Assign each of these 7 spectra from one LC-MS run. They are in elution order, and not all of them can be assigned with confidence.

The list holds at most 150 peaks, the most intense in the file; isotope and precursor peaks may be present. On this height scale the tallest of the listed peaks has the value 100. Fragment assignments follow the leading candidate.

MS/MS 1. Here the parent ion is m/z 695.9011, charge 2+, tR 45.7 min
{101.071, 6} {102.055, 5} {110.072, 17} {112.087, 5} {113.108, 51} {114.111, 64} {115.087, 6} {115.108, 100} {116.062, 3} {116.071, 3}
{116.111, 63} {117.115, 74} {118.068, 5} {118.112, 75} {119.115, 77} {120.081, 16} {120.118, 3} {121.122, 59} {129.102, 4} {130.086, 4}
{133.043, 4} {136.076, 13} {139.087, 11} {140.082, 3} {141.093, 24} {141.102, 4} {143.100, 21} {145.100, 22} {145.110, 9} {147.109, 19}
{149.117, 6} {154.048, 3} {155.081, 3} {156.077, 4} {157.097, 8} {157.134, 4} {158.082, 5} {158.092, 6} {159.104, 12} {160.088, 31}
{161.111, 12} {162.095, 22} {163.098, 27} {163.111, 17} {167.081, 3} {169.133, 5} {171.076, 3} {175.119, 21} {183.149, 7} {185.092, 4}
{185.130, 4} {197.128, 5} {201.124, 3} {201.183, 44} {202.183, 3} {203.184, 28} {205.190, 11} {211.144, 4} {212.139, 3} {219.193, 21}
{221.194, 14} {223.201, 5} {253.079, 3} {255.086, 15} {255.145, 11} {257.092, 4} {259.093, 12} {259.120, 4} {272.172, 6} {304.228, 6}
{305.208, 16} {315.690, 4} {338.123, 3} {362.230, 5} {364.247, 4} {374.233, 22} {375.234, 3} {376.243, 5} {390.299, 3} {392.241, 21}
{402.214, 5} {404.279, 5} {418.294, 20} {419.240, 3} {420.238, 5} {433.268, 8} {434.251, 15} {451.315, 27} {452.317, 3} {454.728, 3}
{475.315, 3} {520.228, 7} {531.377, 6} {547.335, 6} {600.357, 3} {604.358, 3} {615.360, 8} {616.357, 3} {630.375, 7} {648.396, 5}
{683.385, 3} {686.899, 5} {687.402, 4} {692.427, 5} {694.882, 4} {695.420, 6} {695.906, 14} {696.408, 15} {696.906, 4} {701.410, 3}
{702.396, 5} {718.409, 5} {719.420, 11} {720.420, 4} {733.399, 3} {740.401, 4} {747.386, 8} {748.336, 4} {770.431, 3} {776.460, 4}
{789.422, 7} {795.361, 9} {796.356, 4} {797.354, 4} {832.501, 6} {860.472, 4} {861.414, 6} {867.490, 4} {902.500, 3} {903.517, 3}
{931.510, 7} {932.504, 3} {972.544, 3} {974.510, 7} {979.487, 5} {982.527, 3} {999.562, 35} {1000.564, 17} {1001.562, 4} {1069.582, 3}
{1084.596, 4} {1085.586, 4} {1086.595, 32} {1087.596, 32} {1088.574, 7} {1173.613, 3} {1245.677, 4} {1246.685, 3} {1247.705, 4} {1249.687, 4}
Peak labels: 175.12 -> y1, 272.17 -> y2, 419.24 -> y3, 615.36 -> y5, 702.40 -> y6, 789.42 -> y7, 902.50 -> y8, 999.56 -> y9, 392.24 -> b1, 776.46 -> b5, 158.09 -> y1-NH3, 255.15 -> y2-NH3, 402.21 -> y3-NH3, 982.53 -> y9-NH3, 364.25 -> a1, 686.90 -> precursor-H2O^2, 695.91 -> precursor^2, 112.09 -> immonium R-NH3, 113.11 -> tag reporter, 114.11 -> tag reporter, 115.11 -> tag reporter, 116.11 -> tag reporter, 117.12 -> tag reporter, 118.11 -> tag reporter, 119.12 -> tag reporter, 120.12 -> tag reporter, 121.12 -> tag reporter, 616.36 -> y5 iso1, 687.40 -> precursor-H2O^2 iso1, 696.41 -> precursor^2 iso1, 696.91 -> precursor^2 iso2, 1000.56 -> y9 iso1, 1001.56 -> y9 iso2
ID: (itraq8)-SPLSSPVFPR
Assignment confidence: 85%
Precursor error: -3.3 ppm
Species: Homo sapiens

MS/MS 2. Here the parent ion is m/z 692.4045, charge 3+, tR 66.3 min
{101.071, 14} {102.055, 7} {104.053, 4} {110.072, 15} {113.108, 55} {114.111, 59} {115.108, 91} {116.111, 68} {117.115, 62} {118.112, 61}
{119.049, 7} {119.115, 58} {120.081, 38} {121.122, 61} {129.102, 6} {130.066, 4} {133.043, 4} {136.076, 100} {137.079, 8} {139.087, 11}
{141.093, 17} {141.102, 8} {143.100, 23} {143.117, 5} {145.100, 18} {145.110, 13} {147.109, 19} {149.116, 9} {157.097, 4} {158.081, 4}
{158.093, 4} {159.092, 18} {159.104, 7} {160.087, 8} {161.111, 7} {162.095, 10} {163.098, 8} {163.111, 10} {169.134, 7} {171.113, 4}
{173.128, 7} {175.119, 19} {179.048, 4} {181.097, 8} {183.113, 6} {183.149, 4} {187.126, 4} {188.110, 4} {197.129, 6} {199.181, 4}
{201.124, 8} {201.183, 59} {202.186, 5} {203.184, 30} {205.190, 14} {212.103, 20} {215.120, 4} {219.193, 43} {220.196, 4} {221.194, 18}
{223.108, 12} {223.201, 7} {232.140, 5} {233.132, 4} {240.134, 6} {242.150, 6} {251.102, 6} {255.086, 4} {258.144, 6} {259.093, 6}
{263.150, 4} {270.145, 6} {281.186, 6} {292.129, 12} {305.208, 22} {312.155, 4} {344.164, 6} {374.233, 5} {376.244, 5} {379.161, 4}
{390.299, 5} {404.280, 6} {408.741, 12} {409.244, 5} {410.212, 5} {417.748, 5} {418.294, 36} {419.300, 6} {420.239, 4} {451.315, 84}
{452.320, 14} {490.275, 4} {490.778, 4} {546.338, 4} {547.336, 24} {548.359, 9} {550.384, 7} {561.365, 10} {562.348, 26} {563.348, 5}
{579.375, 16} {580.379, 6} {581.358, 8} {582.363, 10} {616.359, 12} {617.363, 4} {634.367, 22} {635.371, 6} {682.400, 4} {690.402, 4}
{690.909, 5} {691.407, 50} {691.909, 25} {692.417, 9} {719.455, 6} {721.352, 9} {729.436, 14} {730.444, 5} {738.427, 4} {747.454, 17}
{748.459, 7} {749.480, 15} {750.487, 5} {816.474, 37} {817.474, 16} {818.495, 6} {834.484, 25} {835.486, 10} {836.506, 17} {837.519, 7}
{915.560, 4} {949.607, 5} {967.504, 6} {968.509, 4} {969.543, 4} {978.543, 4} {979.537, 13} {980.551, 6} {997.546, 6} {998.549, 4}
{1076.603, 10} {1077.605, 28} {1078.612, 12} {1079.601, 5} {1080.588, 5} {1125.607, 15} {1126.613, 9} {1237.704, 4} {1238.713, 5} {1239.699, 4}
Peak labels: 451.32 -> y1, 579.38 -> y2, 749.48 -> y4, 836.51 -> y5, 418.29 -> b1, 547.34 -> b2, 634.37 -> b3, 747.45 -> b4, 834.48 -> b5, 997.55 -> b6, 1125.61 -> b7, 561.37 -> y2-H2O, 562.35 -> y2-NH3, 818.50 -> y5-H2O, 616.36 -> b3-H2O, 729.44 -> b4-H2O, 816.47 -> b5-H2O, 979.54 -> b6-H2O, 390.30 -> a1, 719.46 -> a4, 240.13 -> internal LSG-H2O, 258.14 -> internal LSG, 379.16 -> internal SYQ, 101.07 -> immonium Q, 102.06 -> immonium E, 136.08 -> immonium Y, 113.11 -> tag reporter, 114.11 -> tag reporter, 115.11 -> tag reporter, 116.11 -> tag reporter, 117.12 -> tag reporter, 118.11 -> tag reporter, 119.12 -> tag reporter, 121.12 -> tag reporter, 137.08 -> immonium Y iso1, 419.30 -> b1 iso1, 452.32 -> y1 iso1, 563.35 -> y2-NH3 iso1, 580.38 -> y2 iso1, 617.36 -> b3-H2O iso1, 635.37 -> b3 iso1, 730.44 -> b4-H2O iso1, 748.46 -> b4 iso1, 750.49 -> y4 iso1, 817.47 -> b5-H2O iso1, 835.49 -> b5 iso1, 998.55 -> b6 iso1, 1126.61 -> b7 iso1
ID: (itraq8)-LESLSYQLSGLQK(itraq8) with an M+1 precursor
Assignment confidence: 99%
Species: Homo sapiens

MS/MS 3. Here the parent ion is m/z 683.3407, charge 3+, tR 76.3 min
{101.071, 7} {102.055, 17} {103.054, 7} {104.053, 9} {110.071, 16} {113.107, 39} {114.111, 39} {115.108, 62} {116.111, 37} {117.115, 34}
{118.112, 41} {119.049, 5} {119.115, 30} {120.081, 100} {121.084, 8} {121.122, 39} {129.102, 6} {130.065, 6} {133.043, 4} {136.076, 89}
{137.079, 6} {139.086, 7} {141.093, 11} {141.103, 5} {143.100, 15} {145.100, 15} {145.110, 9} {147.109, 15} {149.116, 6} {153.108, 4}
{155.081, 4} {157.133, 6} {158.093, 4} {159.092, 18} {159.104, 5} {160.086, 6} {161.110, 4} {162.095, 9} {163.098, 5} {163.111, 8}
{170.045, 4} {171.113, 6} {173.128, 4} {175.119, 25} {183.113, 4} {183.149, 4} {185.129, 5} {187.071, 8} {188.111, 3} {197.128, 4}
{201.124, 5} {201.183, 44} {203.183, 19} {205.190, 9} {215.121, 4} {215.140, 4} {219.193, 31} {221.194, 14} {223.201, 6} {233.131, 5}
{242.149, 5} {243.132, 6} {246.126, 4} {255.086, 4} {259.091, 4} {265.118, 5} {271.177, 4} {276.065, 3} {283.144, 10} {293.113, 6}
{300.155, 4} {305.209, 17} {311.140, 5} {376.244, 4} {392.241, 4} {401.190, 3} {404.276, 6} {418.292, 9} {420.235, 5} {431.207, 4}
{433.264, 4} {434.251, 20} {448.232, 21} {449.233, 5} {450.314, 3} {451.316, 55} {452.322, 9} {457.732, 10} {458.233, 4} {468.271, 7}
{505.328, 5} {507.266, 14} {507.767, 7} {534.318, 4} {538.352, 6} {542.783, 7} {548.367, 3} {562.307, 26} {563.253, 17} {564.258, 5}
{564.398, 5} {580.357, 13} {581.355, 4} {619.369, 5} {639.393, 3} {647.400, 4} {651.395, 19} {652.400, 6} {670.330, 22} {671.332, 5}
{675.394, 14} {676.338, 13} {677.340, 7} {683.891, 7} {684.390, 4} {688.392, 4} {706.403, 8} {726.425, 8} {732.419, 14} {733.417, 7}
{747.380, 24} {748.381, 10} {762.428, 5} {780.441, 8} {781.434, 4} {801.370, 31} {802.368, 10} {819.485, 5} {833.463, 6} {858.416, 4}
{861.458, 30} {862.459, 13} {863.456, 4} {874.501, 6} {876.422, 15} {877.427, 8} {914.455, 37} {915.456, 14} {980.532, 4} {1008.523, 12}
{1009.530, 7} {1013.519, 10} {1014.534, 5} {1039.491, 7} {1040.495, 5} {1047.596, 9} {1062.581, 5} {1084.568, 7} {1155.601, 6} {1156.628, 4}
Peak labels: 175.12 -> y1, 448.23 -> y3, 563.25 -> y4, 676.34 -> y5, 747.38 -> y6, 876.42 -> y7, 1039.49 -> y8, 434.25 -> b1, 562.31 -> b2, 675.39 -> b3, 732.42 -> b4, 861.46 -> b5, 1008.52 -> b6, 158.09 -> y1-NH3, 271.18 -> y2-NH3, 431.21 -> y3-NH3, 858.42 -> y7-H2O, 534.32 -> a2, 647.40 -> a3, 833.46 -> a5, 980.53 -> a6, 300.16 -> internal LGE, 101.07 -> immonium Q, 102.06 -> immonium E, 133.04 -> immonium C(cam), 136.08 -> immonium Y, 305.21 -> whole tag, 113.11 -> tag reporter, 114.11 -> tag reporter, 115.11 -> tag reporter, 116.11 -> tag reporter, 117.12 -> tag reporter, 118.11 -> tag reporter, 119.12 -> tag reporter, 121.12 -> tag reporter, 137.08 -> immonium Y iso1, 449.23 -> y3 iso1, 564.26 -> y4 iso1, 677.34 -> y5 iso1, 733.42 -> b4 iso1, 748.38 -> y6 iso1, 862.46 -> b5 iso1, 863.46 -> b5 iso2, 877.43 -> y7 iso1, 1009.53 -> b6 iso1, 1040.50 -> y8 iso1
ID: (itraq8)-EQLGEFYEALDC(cam)LR with an M+1 precursor
Assignment confidence: 99%
Species: Homo sapiens

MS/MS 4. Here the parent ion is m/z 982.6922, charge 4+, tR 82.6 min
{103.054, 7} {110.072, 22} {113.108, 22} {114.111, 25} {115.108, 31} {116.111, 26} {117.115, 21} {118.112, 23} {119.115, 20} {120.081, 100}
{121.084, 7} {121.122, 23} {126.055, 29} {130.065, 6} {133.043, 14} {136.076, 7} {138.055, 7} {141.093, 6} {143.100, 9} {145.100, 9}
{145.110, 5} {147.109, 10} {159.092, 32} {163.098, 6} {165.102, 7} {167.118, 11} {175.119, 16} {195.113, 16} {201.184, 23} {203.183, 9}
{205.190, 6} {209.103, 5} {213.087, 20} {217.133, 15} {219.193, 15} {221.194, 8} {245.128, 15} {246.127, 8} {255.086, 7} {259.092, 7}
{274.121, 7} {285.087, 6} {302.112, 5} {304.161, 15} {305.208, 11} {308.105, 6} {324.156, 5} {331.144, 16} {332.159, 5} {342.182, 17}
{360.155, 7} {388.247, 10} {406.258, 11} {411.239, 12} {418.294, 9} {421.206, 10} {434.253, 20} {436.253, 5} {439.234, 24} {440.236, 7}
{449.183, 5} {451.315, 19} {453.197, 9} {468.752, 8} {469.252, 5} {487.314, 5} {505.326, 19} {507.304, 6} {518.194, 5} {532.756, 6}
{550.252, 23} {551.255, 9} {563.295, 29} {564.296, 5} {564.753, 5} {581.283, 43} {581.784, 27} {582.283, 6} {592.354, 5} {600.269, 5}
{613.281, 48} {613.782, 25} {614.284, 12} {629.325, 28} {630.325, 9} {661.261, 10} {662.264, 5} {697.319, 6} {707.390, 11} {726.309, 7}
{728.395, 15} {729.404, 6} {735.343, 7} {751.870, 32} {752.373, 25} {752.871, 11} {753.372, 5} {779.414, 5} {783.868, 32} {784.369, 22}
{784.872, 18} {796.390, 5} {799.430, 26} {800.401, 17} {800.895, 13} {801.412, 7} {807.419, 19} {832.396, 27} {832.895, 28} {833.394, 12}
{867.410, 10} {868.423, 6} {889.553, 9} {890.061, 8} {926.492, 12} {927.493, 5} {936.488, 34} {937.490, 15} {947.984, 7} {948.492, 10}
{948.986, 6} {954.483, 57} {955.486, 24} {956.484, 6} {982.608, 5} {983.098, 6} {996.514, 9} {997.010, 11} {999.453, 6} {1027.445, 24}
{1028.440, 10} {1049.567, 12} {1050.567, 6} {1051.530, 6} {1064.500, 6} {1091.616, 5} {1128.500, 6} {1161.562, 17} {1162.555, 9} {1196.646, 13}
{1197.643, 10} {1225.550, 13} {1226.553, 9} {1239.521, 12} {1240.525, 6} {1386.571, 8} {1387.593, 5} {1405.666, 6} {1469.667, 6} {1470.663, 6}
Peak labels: 175.12 -> y1, 1128.50 -> y10, 564.75 -> y10^2, 1225.55 -> y11, 613.28 -> y11^2, 1469.67 -> y13, 735.34 -> y13^2, 783.87 -> y14^2, 832.40 -> y15^2, 406.26 -> b1, 505.33 -> b2, 592.35 -> b3, 707.39 -> b4, 867.41 -> b5, 1027.45 -> b6, 1239.52 -> b8, 1386.57 -> b9, 726.31 -> y7-CH4SO, 1064.50 -> y10-CH4SO, 532.76 -> y10-CH4SO^2, 581.28 -> y11-CH4SO^2, 1405.67 -> y13-CH4SO, 751.87 -> y14-CH4SO^2, 487.31 -> b2-H2O, 999.45 -> a6, 331.14 -> internal C(cam)LG, 342.18 -> internal PPF, 360.16 -> internal PDF, 436.25 -> internal PPIQ, 439.23 -> internal PPPF, 449.18 -> internal DFW, 661.26 -> internal PDFWD, 110.07 -> immonium H, 133.04 -> immonium C(cam), 159.09 -> immonium W, 113.11 -> tag reporter, 114.11 -> tag reporter, 115.11 -> tag reporter, 116.11 -> tag reporter, 117.12 -> tag reporter, 118.11 -> tag reporter, 119.12 -> tag reporter, 121.12 -> tag reporter, 440.24 -> internal PPPF iso1, 581.78 -> y11-CH4SO^2 iso1, 582.28 -> y11-CH4SO^2 iso2, 613.78 -> y11^2 iso1, 614.28 -> y11^2 iso2, 662.26 -> internal PDFWD iso1, 752.37 -> y14-CH4SO^2 iso1, 752.87 -> y14-CH4SO^2 iso2, 753.37 -> y14-CH4SO^2 iso3, 784.37 -> y14^2 iso1, 784.87 -> y14^2 iso2, 832.90 -> y15^2 iso1, 833.39 -> y15^2 iso2, 1028.44 -> b6 iso1, 1226.55 -> y11 iso1, 1240.53 -> b8 iso1, 1470.66 -> y13 iso1
ID: (itraq8)-TVSDC(cam)C(cam)PDFWDFC(cam)LGVPPPFPPIQGC(cam)M(ox)HGGR with an M+1 precursor
Assignment confidence: 75%
Alternatives: (itraq8)-TVSDC(cam)C(cam)PDFWDFC(cam)LGVPPPFPP(ox)IQGC(cam)MHGGR with an M+1 precursor, probability 10%
These differ only in where the modification sits.
Species: Homo sapiens

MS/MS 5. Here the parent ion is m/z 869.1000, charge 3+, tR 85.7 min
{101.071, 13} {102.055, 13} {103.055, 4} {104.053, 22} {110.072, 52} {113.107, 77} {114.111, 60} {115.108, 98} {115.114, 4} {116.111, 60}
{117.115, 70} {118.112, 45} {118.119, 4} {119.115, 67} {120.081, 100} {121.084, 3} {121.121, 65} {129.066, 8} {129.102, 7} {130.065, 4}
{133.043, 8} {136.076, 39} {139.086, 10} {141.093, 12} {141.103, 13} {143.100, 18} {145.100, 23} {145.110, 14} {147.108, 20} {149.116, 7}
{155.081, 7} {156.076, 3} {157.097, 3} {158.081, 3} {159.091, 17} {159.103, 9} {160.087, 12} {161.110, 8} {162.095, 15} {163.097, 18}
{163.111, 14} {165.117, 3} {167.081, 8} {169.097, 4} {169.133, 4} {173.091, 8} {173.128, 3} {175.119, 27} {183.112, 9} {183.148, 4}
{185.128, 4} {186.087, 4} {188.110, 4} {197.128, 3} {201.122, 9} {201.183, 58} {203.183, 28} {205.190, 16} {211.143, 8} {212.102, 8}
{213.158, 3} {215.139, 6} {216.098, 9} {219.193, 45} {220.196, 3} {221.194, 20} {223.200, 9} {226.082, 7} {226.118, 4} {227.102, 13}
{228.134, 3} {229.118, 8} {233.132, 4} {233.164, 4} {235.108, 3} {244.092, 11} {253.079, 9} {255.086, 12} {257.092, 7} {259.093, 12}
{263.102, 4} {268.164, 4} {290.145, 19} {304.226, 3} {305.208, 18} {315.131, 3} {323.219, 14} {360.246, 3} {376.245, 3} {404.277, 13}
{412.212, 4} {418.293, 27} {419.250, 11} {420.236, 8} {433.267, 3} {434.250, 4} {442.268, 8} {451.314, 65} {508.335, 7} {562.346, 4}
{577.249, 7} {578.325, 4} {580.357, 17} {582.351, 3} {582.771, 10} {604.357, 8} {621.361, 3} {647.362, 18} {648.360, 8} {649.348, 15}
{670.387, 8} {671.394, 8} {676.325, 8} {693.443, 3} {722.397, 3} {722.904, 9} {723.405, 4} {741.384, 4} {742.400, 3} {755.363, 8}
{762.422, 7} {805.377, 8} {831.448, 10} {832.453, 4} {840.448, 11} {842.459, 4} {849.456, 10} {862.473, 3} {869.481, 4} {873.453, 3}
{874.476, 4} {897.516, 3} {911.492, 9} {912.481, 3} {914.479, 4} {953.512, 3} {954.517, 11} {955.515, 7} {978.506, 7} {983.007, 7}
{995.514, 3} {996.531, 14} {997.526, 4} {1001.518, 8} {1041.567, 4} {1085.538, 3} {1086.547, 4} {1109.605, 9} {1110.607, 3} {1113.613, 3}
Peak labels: 175.12 -> y1, 290.15 -> y2, 577.25 -> y5, 676.33 -> y6, 805.38 -> y7, 419.25 -> b1, 649.35 -> b3, 762.42 -> b4, 849.46 -> b5, 996.53 -> b6, 1109.61 -> b7, 831.45 -> b5-H2O, 978.51 -> b6-H2O, 621.36 -> a3, 101.07 -> immonium Q, 102.06 -> immonium E, 113.11 -> tag reporter, 114.11 -> tag reporter, 115.11 -> tag reporter, 115.11 -> tag reporter, 116.11 -> tag reporter, 117.12 -> tag reporter, 118.11 -> tag reporter, 118.12 -> tag reporter, 119.12 -> tag reporter, 121.12 -> tag reporter, 832.45 -> b5-H2O iso1, 997.53 -> b6 iso1, 1110.61 -> b7 iso1
ID: (itraq8)-NTEISFILGQEFDEVTADDR with an M+2 precursor
Assignment confidence: 90%
Species: Homo sapiens

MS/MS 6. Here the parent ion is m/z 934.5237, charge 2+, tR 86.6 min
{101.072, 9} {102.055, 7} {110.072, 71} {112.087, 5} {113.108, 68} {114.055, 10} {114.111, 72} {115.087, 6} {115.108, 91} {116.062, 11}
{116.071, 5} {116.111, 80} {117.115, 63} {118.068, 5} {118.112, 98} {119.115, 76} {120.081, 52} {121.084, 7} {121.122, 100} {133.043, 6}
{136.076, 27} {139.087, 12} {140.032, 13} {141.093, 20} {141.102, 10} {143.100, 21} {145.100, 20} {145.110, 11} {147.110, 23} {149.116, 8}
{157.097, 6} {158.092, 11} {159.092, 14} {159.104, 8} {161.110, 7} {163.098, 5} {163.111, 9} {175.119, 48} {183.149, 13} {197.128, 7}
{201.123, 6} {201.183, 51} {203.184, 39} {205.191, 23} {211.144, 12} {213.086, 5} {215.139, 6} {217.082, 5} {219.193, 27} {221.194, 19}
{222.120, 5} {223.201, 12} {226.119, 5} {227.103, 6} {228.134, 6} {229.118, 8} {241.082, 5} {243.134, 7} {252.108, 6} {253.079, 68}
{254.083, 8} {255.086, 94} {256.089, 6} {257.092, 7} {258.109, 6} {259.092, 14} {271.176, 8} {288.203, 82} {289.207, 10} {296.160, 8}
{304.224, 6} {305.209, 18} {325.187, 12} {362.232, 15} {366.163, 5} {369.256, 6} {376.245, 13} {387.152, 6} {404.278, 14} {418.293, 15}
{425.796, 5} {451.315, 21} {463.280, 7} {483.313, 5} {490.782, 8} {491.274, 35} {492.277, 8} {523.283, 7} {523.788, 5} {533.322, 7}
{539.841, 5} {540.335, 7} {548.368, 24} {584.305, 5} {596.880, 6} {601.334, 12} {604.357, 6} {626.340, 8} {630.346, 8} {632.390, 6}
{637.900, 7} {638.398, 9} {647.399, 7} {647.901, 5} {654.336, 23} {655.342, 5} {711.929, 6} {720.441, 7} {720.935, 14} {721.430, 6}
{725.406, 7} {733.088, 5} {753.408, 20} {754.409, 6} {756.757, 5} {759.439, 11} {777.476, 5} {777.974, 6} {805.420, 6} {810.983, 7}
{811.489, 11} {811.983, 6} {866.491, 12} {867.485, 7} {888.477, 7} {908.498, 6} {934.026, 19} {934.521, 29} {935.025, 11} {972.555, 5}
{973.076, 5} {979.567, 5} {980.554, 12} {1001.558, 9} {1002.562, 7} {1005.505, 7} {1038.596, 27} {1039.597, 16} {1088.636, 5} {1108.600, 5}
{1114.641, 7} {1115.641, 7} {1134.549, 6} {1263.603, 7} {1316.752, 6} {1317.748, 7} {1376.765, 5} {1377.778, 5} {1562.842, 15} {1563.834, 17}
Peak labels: 175.12 -> y1, 288.20 -> y2, 759.44 -> y7, 888.48 -> y8, 1001.56 -> y9, 1114.64 -> y10, 1376.77 -> y12, 362.23 -> b1, 491.27 -> b2, 654.34 -> b3, 753.41 -> b4, 866.49 -> b5, 979.57 -> b6, 1108.60 -> b7, 158.09 -> y1-NH3, 271.18 -> y2-NH3, 463.28 -> a2, 626.34 -> a3, 725.41 -> a4, 934.03 -> precursor^2, 102.06 -> immonium E, 112.09 -> immonium R-NH3, 136.08 -> immonium Y, 113.11 -> tag reporter, 114.11 -> tag reporter, 115.11 -> tag reporter, 116.11 -> tag reporter, 117.12 -> tag reporter, 118.11 -> tag reporter, 119.12 -> tag reporter, 121.12 -> tag reporter, 289.21 -> y2 iso1, 492.28 -> b2 iso1, 655.34 -> b3 iso1, 754.41 -> b4 iso1, 934.52 -> precursor^2 iso1, 935.03 -> precursor^2 iso2, 1002.56 -> y9 iso1, 1115.64 -> y10 iso1, 1377.78 -> y12 iso1
ID: (itraq8)-GEYVLLEAALTDLR with an M+1 precursor
Assignment confidence: 99%
Species: Homo sapiens

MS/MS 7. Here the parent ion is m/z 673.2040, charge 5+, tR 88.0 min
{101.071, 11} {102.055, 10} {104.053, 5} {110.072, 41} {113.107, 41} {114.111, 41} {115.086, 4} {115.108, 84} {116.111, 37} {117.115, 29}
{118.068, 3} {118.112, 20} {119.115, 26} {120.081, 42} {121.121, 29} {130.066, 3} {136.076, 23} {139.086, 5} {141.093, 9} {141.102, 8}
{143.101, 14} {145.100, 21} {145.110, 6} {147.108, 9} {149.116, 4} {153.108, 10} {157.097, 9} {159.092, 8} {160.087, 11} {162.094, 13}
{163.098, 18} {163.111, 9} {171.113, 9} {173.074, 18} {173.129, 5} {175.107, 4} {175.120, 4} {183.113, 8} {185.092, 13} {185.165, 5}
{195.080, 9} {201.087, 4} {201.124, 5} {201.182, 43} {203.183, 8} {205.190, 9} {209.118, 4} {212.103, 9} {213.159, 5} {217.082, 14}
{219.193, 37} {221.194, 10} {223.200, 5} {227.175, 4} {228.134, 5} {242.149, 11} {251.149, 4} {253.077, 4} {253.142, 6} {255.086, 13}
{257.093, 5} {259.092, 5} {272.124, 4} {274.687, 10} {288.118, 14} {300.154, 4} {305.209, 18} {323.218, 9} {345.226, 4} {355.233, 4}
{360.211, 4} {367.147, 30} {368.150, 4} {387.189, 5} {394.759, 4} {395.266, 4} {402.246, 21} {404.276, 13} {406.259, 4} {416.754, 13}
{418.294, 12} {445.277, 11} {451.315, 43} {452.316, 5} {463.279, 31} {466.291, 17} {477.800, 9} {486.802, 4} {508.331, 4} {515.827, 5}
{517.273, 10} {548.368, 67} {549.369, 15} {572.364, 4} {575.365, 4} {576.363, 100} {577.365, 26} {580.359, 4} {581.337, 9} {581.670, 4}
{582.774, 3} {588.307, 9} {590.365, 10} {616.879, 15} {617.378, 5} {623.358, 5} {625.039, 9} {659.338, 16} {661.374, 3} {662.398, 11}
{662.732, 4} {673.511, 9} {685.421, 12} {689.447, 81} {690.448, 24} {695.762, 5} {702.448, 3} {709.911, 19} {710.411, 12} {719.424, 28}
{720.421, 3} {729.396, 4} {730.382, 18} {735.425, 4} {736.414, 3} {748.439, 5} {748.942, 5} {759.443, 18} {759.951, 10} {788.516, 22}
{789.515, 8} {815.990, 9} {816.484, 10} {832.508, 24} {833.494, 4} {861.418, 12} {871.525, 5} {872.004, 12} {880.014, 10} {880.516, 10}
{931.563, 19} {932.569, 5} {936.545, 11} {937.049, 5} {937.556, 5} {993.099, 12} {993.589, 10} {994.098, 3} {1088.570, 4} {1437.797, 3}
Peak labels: 451.32 -> y1, 548.37 -> y2, 274.69 -> y2^2, 685.42 -> y3, 616.88 -> y5^2, 709.91 -> y7^2, 759.44 -> y8^2, 815.99 -> y9^2, 880.01 -> y10^2, 993.10 -> y12^2, 662.40 -> y12^3, 406.26 -> b1, 463.28 -> b2, 576.36 -> b3, 689.45 -> b4, 788.52 -> b5, 288.12 -> internal SEA, 300.15 -> internal EAV, 355.23 -> internal LLQ, 101.07 -> immonium Q, 102.06 -> immonium E, 110.07 -> immonium H, 305.21 -> whole tag, 113.11 -> tag reporter, 114.11 -> tag reporter, 115.11 -> tag reporter, 116.11 -> tag reporter, 117.12 -> tag reporter, 118.11 -> tag reporter, 119.12 -> tag reporter, 121.12 -> tag reporter, 452.32 -> y1 iso1, 549.37 -> y2 iso1, 577.37 -> b3 iso1, 617.38 -> y5^2 iso1, 662.73 -> y12^3 iso1, 690.45 -> b4 iso1, 710.41 -> y7^2 iso1, 759.95 -> y8^2 iso1, 789.52 -> b5 iso1, 816.48 -> y9^2 iso1, 880.52 -> y10^2 iso1
ID: (itraq8)-TGIIVTTSEAVLLQLVADK(itraq8)DHPK(itraq8) with an M+1 precursor
Assignment confidence: 99%
Species: Homo sapiens

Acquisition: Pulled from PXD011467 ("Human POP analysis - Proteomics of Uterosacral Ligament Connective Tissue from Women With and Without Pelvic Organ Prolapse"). Sample: Homo sapiens. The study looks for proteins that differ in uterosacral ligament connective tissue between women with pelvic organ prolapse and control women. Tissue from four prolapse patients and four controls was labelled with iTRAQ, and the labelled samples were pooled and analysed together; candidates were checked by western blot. Digestion protease: trypsin. Note that the instrument was Q Exactive.